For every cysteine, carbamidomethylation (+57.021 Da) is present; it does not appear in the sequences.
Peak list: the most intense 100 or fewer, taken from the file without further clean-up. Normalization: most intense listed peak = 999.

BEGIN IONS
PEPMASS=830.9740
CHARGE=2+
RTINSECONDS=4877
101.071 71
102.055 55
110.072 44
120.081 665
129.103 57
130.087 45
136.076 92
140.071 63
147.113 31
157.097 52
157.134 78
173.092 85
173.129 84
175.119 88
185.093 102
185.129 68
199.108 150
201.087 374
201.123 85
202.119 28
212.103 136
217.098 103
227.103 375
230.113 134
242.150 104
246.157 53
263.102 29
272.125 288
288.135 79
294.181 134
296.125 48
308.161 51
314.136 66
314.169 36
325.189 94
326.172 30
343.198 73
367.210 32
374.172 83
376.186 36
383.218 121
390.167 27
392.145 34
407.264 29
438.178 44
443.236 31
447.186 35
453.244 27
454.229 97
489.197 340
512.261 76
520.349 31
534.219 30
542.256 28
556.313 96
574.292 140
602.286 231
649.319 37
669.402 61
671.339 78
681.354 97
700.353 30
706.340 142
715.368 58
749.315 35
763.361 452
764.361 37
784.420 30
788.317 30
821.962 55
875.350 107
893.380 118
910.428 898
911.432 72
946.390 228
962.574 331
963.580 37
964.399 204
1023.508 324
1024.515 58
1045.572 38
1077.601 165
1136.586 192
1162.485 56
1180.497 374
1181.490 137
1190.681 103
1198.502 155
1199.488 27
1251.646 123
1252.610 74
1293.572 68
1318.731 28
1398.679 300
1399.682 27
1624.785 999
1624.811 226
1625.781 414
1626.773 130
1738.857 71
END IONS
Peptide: QTIQLDPMTLLIFK
Confidence: 99%
Competing matches: none
Formula: C77H129N17O21S
Calculated monoisotopic mass: 1659.9270 Da
Mass error: +3.9 ppm
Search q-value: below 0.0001
Protein: HutD family protein (FUT82_07375, A0A0B7GVX5)
Location: 162-175
Observed mass: 1659.933 Da
Order not shown by the fragments: Q1-T2, P7-L10
Assigned peaks: a1 = 101.07, immonium F = 120.08, y1-H2O = 129.10, y1-NH3 = 130.09, y1 = 147.11, a2 = 202.12, b2-H2O = 212.10, b2 = 230.11, y2 = 294.18, b3-H2O = 325.19, b3-NH3 = 326.17, b3 = 343.20, y3 = 407.26, b4-H2O = 453.24, b4-NH3 = 454.23, y4 = 520.35, PMTLL internal = 556.31, PMTLLI internal = 669.40, b6-H2O = 681.35, precursor-H2O^2+ = 821.96, b8-NH3 = 910.43, b8-NH3 13C = 911.43, y8 = 962.57, y8 13C = 963.58, y9 = 1077.60, y10 = 1190.68
Probably mixed in: SPEYGSQGSAFSIAEAIPEFDLIFGGHEHAR [z=4] - y1 = 175.12, b2 = 185.09, y2 = 246.16, b3 = 314.14, y3 = 383.22, y4 = 512.26, b5 = 534.22, y5 = 649.32, y6 = 706.34, b7 = 749.32, y7 = 763.36, b10 = 964.40, y9 = 1023.51, b12 = 1198.50, y14 = 1624.79

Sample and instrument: Recorded for this sample: material: cell pellet. Digestion of the proteins employed trypsin. Instrument = Q Exactive.